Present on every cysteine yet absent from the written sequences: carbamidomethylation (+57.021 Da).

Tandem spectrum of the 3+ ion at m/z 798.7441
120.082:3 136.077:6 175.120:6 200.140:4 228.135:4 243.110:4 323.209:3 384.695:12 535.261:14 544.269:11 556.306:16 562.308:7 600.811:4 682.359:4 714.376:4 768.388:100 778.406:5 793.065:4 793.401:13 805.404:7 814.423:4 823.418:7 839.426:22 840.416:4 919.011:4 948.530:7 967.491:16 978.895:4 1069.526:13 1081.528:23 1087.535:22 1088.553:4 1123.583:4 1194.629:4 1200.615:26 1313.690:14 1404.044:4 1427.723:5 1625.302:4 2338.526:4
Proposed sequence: EFVRQYYTLLNQAPDMLHR, probability 0.99
Modifications: none
Mass error: +6.4 ppm
Cleavages seen: 9 of 18
Precursor neutral mass: 2393.210 Da
Order taken from the database: E1-Y6, Y7-T8, P14-D15, M16-H18
Annotation: 120.082 Imm-F; 136.077 Imm-Y; 175.120 y(1); 200.140 int. LN-28; 228.135 int. LN; 243.110 int. NQ; 384.695 y(6)^2; 535.261 b(8)-18^2; 544.269 b(8)^2; 556.306 y(4); 600.811 b(9)^2; 714.376 b(11)^2; 768.388 y(6); 778.406 b(12)^2; 793.065 prec-17^3; 805.404 b(6)-18; 823.418 b(6); 839.426 y(7); 967.491 y(8); 1069.526 b(8)-18; 1081.528 y(9); 1087.535 b(8); 1200.615 b(9); 1313.690 b(10)

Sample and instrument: Taxonomy: Homo sapiens. Protease used: trypsin. The technique used to fragment the peptides was HCD.